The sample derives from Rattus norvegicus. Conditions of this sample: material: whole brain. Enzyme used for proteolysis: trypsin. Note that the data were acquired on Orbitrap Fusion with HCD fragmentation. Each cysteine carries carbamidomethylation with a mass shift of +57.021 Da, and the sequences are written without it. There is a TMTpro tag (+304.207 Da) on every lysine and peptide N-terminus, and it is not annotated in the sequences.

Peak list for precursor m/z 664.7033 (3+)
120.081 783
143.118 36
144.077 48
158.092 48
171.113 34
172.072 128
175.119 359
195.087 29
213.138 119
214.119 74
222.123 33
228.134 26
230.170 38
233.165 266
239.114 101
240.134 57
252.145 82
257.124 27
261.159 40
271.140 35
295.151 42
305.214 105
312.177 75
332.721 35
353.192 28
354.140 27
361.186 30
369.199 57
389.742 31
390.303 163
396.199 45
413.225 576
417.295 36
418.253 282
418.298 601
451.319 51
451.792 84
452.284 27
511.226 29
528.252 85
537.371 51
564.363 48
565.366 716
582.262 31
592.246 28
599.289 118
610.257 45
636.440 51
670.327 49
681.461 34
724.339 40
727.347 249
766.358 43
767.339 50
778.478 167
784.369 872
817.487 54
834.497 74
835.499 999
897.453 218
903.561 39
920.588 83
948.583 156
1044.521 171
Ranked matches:
- IFVNGIFIGGAADTHR (very high)
Mods: only the fixed ones
Molecular formula: C85[13C]7H143N23[15N]2O24
Mass error: -1.6 ppm
Backbone bonds with an ion: 14 of 15
Neutral mass: 1991.088 Da
Order not shown by the fragments: V3-N4
Assigned peaks: 175.119: y1 | 312.177: y2 | 413.225: y3 | 528.252: y4 | 599.289: y5 | 670.327: y6 | 727.347: y7 | 784.369: y8 | 897.453: y9 | 1044.521: y10 | 418.298: b1 | 565.366: b2 | 778.478: b4 | 835.499: b5 | 948.583: b6 | 158.092: y1-NH3 | 295.151: y2-NH3 | 396.199: y3-NH3 | 511.226: y4-NH3 | 582.262: y5-NH3 | 766.358: y8-H2O | 767.339: y8-NH3 | 817.487: b5-H2O | 390.303: a1 | 537.371: a2 | 636.440: a3 | 920.588: a6 | 143.118: int GI-CO | 144.077: int NG-CO | 171.113: int GI | 172.072: int NG | 214.119: int VN | 228.134: int IGG | 233.165: int IF-CO | 239.114: int TH | 257.124: int GGAA | 261.159: int IF | 271.140: int VNG | 354.140: int DTH | 361.186: int FVN | 120.081: imm. F | 305.214: intact tag